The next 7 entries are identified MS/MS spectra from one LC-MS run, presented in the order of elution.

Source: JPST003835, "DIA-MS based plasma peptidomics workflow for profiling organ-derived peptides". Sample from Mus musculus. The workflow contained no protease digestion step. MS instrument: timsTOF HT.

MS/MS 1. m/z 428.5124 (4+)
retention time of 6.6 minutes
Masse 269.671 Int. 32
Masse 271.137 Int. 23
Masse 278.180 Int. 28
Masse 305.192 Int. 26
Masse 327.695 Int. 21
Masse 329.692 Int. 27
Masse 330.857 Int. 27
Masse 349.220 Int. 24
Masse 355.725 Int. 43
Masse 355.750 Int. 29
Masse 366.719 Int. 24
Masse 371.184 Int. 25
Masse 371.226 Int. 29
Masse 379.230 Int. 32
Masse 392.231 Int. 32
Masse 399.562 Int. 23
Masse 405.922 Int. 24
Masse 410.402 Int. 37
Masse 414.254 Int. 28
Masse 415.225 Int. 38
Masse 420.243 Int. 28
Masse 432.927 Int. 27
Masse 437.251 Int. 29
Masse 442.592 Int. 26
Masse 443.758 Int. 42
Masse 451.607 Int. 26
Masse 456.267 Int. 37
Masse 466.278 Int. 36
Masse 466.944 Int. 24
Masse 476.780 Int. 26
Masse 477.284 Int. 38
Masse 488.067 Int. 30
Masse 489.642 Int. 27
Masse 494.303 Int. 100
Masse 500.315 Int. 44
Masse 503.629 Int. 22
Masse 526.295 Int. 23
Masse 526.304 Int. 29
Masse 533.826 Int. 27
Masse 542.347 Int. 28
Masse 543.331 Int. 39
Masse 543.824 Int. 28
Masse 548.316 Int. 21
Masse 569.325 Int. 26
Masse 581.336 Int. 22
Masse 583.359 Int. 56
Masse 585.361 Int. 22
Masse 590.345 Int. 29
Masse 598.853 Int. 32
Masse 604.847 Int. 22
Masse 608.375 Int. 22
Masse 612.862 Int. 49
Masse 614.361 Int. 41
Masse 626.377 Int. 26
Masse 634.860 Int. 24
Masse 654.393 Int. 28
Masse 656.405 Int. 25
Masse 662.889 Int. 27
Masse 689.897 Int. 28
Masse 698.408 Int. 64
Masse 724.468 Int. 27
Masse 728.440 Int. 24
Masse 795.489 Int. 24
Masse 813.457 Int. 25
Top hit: KKGPTAAQAKSKQAILA (0.90)
Modifications: none | Matched intensity: 23% | Backbone bonds with an ion: 6 of 16
Ions assigned: 494.303 (b5-H2O), 698.408 (b14++), 583.359 (b6), 598.853 (b12++), 590.345 (b12-NH3++), 689.897 (b14-NH3++), 654.393 (b7), 662.889 (b13++), 626.377 (y6-NH3), 526.295 (b11-NH3++), 503.629 (b15+++), 327.695 (b7++)

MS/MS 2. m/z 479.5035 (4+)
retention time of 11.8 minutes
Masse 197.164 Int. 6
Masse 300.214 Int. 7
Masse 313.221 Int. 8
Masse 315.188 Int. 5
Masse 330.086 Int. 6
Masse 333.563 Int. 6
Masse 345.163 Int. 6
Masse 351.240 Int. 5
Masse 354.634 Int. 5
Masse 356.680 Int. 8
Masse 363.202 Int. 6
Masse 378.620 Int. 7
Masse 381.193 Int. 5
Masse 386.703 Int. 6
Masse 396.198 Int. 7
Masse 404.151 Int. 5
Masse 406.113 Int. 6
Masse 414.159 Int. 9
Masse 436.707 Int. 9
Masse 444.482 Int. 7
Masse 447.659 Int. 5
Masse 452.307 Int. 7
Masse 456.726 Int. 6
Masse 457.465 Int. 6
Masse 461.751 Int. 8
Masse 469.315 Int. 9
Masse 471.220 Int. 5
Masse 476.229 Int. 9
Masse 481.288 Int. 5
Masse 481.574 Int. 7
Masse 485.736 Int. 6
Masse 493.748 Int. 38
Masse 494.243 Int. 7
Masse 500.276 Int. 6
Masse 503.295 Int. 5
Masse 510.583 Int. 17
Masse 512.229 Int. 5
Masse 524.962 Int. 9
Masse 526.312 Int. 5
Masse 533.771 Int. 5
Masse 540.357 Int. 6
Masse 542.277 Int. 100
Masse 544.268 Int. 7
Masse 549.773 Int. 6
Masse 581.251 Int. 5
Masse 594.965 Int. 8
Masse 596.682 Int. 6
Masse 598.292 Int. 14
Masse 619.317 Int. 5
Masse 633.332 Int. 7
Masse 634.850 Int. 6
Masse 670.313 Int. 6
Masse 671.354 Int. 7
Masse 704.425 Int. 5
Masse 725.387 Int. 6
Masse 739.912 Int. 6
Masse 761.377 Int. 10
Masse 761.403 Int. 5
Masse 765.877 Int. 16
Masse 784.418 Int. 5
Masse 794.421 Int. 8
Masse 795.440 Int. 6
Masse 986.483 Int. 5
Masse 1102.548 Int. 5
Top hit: AKLVQYEPPQEEKRAE (0.90)
Modifications: none | Matched intensity: 40% | Backbone bonds with an ion: 6 of 15
Ions assigned: 542.277 (y9++), 493.748 (y8++), 598.292 (y10-NH3++), 761.377 (y6), 469.315 (internal-KLVQ), 436.707 (y7-NH3++), 313.221 (b3), 633.332 (b11-H2O++), 540.357 (b5), 533.771 (y9-NH3++), 986.483 (y8), 381.193 (y6++), 503.295 (y4)

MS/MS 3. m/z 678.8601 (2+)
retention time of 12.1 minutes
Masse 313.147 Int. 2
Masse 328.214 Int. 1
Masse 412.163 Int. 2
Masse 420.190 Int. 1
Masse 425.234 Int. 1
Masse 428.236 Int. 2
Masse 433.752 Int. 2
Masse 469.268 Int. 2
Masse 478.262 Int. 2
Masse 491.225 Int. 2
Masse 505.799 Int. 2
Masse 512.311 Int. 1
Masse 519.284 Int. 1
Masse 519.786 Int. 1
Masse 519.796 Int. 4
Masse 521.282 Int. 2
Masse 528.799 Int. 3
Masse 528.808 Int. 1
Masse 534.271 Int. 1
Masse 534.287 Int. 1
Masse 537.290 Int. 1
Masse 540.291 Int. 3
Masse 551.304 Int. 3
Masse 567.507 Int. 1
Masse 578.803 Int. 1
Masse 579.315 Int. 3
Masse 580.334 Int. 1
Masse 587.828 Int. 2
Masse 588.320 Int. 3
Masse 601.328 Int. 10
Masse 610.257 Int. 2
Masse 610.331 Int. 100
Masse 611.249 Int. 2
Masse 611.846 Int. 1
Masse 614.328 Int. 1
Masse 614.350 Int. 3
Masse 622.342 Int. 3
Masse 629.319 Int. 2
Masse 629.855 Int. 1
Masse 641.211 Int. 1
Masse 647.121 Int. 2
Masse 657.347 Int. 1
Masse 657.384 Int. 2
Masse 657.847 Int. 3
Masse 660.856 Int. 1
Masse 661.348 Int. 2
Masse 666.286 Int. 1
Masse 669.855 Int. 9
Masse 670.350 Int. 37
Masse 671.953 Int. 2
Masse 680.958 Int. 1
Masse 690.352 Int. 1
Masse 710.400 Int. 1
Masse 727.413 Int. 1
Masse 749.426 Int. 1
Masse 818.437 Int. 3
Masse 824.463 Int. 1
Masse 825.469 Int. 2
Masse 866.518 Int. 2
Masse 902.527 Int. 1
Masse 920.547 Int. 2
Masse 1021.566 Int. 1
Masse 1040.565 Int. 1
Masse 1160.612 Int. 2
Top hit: [+42.0106]-AAAGARGLRATYH (0.99)
Modifications: acetylation on the N-terminus | Matched intensity: 33% | Backbone bonds with an ion: 9 of 12
Ions assigned: 670.350 (precursor-NH3++), 601.328 (b12++), 669.855 (precursor-H2O++), 519.796 (b11++), 622.342 (y12++), 551.304 (y10++), 540.291 (b6), 313.147 (b4), 433.752 (b9++), 469.268 (b10++), 491.225 (y4), 478.262 (y8-H2O++), 629.319 (y5-H2O), 1021.566 (b11-NH3), 710.400 (b8), 425.234 (b9-NH3++), 420.190 (y3)

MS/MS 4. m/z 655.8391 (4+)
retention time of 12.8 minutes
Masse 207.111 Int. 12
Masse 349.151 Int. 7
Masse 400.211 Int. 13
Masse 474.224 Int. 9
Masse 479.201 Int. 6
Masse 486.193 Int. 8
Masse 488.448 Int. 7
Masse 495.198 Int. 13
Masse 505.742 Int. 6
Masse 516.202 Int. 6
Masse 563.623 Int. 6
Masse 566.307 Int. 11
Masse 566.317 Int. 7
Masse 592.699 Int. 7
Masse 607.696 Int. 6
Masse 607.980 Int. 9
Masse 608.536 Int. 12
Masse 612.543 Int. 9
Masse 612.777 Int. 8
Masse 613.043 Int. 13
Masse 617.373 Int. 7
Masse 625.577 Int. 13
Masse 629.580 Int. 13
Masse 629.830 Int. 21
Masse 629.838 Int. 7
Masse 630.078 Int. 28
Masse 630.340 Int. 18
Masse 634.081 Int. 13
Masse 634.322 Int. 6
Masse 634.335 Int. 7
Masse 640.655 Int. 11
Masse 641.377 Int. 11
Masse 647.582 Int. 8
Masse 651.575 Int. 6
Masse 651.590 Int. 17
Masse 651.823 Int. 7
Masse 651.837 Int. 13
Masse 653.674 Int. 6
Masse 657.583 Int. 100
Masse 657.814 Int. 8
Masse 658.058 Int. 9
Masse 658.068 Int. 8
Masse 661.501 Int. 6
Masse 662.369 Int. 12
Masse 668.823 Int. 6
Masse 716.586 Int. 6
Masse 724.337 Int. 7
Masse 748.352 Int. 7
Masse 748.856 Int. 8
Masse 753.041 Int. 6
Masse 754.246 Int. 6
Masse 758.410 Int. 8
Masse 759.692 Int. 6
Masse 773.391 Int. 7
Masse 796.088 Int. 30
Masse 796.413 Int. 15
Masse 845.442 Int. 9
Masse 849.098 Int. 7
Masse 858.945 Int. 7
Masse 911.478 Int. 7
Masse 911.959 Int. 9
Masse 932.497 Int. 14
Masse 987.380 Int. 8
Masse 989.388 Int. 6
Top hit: SFNKGKHGFSDNQKLWERNIKS (0.90)
Modifications: none | Matched intensity: 28% | Backbone bonds with an ion: 9 of 21
Ions assigned: 796.088 (y20+++), 651.590 (precursor-NH3++++), 796.413 (b20+++), 932.497 (y7), 400.211 (b7++), 651.837 (precursor-NH3++++ isotope), 634.081 (y21++++), 207.111 (a2), 662.369 (b6), 607.980 (y15+++), 617.373 (y5), 911.478 (y15++), 349.151 (b3), 724.337 (b13++), 634.335 (y21++++ isotope), 563.623 (b15+++), 653.674 (y16+++)

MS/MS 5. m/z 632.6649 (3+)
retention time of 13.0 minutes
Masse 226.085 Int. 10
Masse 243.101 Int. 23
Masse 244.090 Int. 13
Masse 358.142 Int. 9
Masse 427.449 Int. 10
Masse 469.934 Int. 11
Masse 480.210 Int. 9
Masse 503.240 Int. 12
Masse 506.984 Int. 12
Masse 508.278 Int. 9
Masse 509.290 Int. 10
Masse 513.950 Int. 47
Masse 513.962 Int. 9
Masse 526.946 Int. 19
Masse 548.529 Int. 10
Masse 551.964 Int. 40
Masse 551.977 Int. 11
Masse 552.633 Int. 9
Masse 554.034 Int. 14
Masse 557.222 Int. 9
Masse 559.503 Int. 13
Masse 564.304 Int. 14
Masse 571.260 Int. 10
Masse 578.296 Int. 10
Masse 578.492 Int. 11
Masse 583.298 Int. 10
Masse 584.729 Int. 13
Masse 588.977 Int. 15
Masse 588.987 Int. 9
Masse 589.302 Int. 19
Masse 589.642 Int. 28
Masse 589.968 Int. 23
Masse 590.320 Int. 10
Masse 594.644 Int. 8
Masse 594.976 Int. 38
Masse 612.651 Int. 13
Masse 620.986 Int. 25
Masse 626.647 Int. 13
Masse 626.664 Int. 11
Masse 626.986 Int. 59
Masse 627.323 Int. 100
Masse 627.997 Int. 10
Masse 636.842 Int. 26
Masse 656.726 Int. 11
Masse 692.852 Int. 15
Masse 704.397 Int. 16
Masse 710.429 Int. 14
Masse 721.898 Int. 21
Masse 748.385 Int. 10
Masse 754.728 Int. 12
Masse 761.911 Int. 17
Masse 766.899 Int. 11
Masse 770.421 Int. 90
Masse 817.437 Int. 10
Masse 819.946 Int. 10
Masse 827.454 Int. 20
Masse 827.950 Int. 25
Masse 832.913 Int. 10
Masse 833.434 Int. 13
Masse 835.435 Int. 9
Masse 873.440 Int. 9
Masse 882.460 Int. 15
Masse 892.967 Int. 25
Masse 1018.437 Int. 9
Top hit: [+42.0106]-AENPGLENHRIKSFKN (0.90)
Modifications: acetylation on the N-terminus | Matched intensity: 47% | Backbone bonds with an ion: 6 of 15
Ions assigned: 627.323 (precursor-NH3+++ isotope), 770.421 (y13++), 626.986 (precursor-NH3+++), 513.950 (y13+++), 551.964 (y14+++), 594.976 (y15+++), 636.842 (y10++), 827.950 (y14++ isotope), 243.101 (b2), 721.898 (y12++), 827.454 (y14++), 761.911 (y13-NH3++), 692.852 (b12-NH3++), 882.460 (b15++), 626.664 (precursor-H2O+++)

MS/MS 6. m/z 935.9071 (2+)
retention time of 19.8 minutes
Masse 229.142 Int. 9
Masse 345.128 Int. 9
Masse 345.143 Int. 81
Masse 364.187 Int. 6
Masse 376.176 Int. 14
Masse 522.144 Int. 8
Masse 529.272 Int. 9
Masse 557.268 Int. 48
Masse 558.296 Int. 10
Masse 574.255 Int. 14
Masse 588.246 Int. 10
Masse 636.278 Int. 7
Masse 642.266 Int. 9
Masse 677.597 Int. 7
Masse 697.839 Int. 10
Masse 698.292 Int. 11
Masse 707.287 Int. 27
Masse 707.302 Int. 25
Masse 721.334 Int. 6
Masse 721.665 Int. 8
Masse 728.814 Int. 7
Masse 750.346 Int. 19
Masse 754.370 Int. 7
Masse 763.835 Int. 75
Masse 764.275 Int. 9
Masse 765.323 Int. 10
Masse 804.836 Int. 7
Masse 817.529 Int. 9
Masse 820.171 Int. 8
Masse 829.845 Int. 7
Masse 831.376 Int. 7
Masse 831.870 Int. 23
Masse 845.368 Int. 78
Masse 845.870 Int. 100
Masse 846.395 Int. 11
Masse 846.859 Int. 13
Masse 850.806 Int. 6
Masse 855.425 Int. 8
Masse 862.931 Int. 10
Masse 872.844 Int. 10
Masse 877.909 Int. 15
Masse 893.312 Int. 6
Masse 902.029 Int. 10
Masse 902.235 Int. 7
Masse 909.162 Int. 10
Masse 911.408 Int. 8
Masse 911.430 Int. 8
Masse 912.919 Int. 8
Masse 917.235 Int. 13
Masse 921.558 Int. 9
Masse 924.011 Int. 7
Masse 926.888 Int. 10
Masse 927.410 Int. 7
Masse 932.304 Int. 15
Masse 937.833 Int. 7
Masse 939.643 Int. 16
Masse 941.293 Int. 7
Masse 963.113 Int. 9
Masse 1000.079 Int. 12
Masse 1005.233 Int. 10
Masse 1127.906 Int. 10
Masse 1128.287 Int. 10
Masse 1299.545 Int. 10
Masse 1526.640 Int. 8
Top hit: ARAEEPEQEEEDLYY (0.90)
Modifications: none | Matched intensity: 46% | Backbone bonds with an ion: 5 of 14
Ions assigned: 845.870 (b14++ isotope), 345.143 (y2), 845.368 (b14++), 763.835 (b13++), 557.268 (b5), 707.287 (b12++), 698.292 (b12-H2O++), 926.888 (precursor-H2O++), 529.272 (a5), 911.430 (b8), 1526.640 (b13)

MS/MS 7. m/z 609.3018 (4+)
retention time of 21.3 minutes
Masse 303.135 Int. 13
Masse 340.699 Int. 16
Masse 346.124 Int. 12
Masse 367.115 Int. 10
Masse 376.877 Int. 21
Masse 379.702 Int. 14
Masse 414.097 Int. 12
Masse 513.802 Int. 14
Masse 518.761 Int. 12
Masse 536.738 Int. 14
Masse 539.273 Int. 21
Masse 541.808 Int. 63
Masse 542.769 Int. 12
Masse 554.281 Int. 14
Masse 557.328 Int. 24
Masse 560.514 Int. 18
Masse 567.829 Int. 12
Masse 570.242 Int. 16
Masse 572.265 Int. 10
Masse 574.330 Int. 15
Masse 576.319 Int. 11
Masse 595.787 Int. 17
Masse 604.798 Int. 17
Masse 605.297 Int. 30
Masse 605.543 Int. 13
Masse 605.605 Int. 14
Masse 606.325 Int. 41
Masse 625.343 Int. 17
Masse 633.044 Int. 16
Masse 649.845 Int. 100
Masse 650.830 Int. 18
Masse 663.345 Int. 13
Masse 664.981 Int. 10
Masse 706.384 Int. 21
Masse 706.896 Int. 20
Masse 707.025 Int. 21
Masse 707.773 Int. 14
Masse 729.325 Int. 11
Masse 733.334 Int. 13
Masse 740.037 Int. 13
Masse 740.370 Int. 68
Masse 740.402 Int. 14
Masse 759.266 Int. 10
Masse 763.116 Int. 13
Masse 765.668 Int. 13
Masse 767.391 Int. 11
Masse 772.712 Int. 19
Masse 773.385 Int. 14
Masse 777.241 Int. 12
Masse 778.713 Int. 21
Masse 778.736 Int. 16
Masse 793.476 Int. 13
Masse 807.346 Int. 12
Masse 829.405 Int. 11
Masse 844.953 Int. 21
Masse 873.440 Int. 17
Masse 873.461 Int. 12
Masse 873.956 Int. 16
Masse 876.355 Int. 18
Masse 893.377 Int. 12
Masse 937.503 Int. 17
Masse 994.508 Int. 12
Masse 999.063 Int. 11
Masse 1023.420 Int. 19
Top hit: TDTEDKGEFLSEGGGVRGPRVVE (0.90)
Modifications: none | Matched intensity: 28% | Backbone bonds with an ion: 7 of 22
Ions assigned: 649.845 (y13++), 541.808 (y11++), 606.325 (y12++), 706.384 (y14++), 1023.420 (b9), 876.355 (b8), 604.798 (precursor-H2O++++), 663.345 (y19+++), 740.037 (y21+++), 346.124 (internal-DTE), 994.508 (y19++)